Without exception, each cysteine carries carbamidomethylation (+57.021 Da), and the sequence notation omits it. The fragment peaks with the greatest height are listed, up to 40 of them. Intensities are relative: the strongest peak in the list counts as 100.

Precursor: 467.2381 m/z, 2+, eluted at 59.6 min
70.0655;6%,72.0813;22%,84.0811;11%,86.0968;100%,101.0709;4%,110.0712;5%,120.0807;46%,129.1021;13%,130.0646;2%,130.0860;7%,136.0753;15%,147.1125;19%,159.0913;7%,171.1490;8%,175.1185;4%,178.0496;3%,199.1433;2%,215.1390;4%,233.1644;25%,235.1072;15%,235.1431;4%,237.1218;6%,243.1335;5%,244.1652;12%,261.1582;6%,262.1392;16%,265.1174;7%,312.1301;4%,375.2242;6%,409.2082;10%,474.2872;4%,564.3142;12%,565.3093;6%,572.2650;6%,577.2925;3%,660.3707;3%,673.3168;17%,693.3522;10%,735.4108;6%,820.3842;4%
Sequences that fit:
* LFTYFDK (very strong, 99%)
Modified residues: none
Formula: C47H64N8O12
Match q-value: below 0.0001
Observed mass: 932.462 Da
Order taken from the database: none
Fragment matches: 147.1125 y1; 262.1392 y2; 409.2082 y3; 572.2650 y4; 673.3168 y5; 820.3842 y6; 261.1582 b2; 129.1021 y1-H2O; 130.0860 y1-NH3; 233.1644 a2; 237.1218 internal TY-CO; 265.1174 internal TY; 84.0811 Imm-K-NH3; 86.0968 Imm-L/I; 120.0807 Imm-F; 136.0753 Imm-Y

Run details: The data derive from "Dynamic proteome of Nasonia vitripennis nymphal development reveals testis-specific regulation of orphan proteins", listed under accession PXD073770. The analysed material came from Nasonia vitripennis. The peptides come from proteins digested with trypsin. The spectra were recorded on Q Exactive HF.